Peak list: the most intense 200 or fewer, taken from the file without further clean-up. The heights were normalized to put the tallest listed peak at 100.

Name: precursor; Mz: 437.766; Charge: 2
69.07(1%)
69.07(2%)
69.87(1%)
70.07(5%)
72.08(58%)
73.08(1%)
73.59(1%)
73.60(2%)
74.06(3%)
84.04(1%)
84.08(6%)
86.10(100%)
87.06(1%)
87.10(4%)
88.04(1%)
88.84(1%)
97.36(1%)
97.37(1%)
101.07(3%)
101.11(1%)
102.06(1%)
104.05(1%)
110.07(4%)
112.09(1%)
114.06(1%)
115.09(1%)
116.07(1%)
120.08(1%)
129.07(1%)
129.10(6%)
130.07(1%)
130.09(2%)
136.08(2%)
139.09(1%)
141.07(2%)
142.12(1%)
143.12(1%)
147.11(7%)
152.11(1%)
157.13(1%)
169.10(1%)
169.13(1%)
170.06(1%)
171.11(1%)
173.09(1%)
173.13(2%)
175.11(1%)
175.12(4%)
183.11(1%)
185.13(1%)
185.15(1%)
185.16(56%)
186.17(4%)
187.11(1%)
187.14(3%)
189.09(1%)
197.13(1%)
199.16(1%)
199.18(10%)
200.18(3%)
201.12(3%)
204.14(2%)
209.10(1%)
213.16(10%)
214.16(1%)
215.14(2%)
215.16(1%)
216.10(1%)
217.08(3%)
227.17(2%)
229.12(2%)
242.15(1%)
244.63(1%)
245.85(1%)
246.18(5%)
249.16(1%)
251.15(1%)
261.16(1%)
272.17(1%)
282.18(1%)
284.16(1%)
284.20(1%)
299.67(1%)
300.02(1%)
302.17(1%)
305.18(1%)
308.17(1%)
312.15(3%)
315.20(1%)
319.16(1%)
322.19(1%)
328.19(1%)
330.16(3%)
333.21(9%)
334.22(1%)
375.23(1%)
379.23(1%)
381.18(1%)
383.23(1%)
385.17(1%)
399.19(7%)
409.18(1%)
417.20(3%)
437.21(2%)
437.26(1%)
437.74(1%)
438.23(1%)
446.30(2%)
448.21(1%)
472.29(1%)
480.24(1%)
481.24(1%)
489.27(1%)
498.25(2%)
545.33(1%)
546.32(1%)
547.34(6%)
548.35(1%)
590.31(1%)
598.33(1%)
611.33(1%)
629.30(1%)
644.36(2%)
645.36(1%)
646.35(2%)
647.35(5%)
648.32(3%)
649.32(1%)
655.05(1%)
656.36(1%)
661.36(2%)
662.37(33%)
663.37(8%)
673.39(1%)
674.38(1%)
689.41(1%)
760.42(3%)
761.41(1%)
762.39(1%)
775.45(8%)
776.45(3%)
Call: VIDTISVK, very high
Theoretical neutral mass: 873.5171 Da; Matched intensity: 76%; Cleavages seen: 7 of 7; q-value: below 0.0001; From protein: Xanthine-guanine phosphoribosyltransferase (gpt, A1B0C3); Protein positions: 59-66; Organism: Paracoccus denitrificans; Observed mass: 873.517 Da; Residues the ladder does not order: none
What each peak is:
147.11	y1
246.18	y2
333.21	y3
446.30	y4
547.34	y5
662.37	y6
775.45	y7
213.16	b2
328.19	b3
129.10	y1-H2O
130.09	y1-NH3
315.20	y3-H2O
215.14	y4-NH3²⁺
644.36	y6-H2O
379.23	y7-H2O²⁺
185.16	a2
169.10	internal SV-H2O
173.13	internal IS-CO
183.11	internal IS-H2O
187.11	internal SV
189.09	internal DT-CO
201.12	internal IS
217.08	internal DT
229.12	internal ID
284.16	internal TIS-H2O
302.17	internal TIS
312.15	internal IDT-H2O
330.16	internal IDT
417.20	internal DTIS
72.08	imm(V)
74.06	imm(T)
84.08	imm(K-NH3)
86.10	imm(L/I)
88.04	imm(D)
101.11	imm(K)
73.08	imm(V) iso1
87.10	imm(L/I) iso1
186.17	a2 iso1
214.16	b2 iso1
334.22	y3 iso1
548.35	y5 iso1
645.36	y6-H2O iso1
663.37	y6 iso1
776.45	y7 iso1

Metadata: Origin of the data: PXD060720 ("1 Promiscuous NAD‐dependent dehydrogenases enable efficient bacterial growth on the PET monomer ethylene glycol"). Sampled organism(s): Paracoccus denitrificans SD1. Conditions of this sample: material: cells. Protein cleavage by trypsin. The measurements used Orbitrap Exploris 480 as the mass spectrometer and HCD for fragmentation.